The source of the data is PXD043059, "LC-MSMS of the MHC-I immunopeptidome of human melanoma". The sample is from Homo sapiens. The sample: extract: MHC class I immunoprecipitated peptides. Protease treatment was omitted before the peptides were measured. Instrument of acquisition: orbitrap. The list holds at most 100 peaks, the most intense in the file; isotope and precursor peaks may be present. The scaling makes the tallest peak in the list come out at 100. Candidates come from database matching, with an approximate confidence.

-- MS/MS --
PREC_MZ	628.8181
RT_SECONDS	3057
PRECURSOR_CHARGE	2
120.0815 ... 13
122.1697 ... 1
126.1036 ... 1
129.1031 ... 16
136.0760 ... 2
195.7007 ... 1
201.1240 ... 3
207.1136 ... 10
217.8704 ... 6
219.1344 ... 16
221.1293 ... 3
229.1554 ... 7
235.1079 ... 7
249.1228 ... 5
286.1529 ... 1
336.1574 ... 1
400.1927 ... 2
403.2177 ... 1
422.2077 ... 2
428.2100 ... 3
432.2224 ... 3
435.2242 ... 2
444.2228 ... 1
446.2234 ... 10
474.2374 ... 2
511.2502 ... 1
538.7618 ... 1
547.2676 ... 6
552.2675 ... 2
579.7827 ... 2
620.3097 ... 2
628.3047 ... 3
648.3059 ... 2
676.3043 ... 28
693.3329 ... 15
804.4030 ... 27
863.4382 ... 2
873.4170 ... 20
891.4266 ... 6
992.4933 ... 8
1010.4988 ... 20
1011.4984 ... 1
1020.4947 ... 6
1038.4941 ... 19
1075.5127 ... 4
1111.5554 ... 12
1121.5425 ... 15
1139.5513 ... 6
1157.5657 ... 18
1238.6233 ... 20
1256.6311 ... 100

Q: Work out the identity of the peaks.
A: y2 +TV 219.1344 | b2 +RE 286.1529 | b3 +N 400.1927 | b4 +F 547.2676 | b5 +E 676.3043 | b6 +K 804.4030 | b7 +S 891.4266 | b7(2+) 446.2234 | b8 +F 1038.4941 | b9 +T 1139.5513 | y2-H2O 201.1240 | y4-H2O 435.2242 | y6-NH3 693.3329 | b7-H2O 873.4170 | b8-H2O 1020.4947 | b8-NH3(2+) 511.2502 | b9-H2O 1121.5425 | a7 863.4382 | a9 1111.5554 | p-NH3(2+) 620.3097 | p 1256.6311 | int(SF-CO) 207.1136 | int(FT-CO) 221.1293 | int(SF) 235.1079 | int(FT) 249.1228 | int(SFT) 336.1574 | immonium F 120.0815

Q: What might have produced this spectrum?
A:
1. RENFEKSFTV [very high, 99%]

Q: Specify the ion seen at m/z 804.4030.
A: m/z 804.4030 is labelled b6, which refers to the first 6 residues (RENFEK), charge 1+.

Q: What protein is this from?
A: Endoribonuclease LACTB2 (LACTB2, Q53H82), residues 229 to 238.

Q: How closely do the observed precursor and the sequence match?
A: We calculate m/z 628.8171, so the error is +1.5 ppm.